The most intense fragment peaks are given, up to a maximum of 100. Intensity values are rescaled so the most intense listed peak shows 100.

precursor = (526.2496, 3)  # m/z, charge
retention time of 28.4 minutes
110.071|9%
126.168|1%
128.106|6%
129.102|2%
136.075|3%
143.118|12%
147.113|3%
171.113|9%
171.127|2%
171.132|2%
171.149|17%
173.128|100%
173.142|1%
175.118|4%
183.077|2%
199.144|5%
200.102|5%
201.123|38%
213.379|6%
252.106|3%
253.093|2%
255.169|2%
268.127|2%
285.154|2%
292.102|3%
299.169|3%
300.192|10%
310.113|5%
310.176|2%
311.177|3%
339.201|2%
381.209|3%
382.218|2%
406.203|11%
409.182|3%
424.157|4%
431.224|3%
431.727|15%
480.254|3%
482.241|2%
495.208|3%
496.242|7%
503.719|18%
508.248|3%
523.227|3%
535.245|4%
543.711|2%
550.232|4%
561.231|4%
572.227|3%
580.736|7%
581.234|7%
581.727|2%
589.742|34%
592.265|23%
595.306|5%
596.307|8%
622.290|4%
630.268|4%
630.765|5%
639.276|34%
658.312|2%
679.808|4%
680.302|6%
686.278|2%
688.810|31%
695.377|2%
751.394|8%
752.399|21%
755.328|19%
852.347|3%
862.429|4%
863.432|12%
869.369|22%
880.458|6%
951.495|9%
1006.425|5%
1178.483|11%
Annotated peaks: 175.118 [y1], 406.203 [y4], 535.245 [y5], 268.127 [y5^2+], 592.265 [y6], 755.328 [y7], 869.369 [y8], 1006.425 [y9], 503.719 [y9^2+], 561.231 [y10^2+], 1178.483 [y11], 589.742 [y11^2+], 639.276 [y12^2+], 688.810 [y13^2+], 201.123 [b2], 300.192 [b3], 852.347 [y8-NH3], 495.208 [y9-NH3^2+], 580.736 [y11-H2O^2+], 581.234 [y11-NH3^2+], 630.268 [y12-H2O^2+], 630.765 [y12-NH3^2+], 679.808 [y13-H2O^2+], 680.302 [y13-NH3^2+], 173.128 [a2], 171.149 [internal VV-CO], 199.144 [internal VV], 252.106 [internal HN], 253.093 [internal DH], 310.113 [internal GDH], 409.182 [internal VGDH], 424.157 [internal GDHN], 110.071 [imm(H)], 136.075 [imm(Y)]
Putative peptide: SIVVGDHNYGEGSSR
Match confidence: 99%
Elemental formula: C65H101N21O25 | Monoisotopic mass: 1575.7277 Da | Matched intensity: 69% | Bond coverage: 11 of 14 | Precursor neutral mass: 1575.727 Da

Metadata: The biological material was derived from Maribacter sp. MAR_2009_72. Digestion enzyme: trypsin. These are HCD spectra acquired on Q Exactive HF.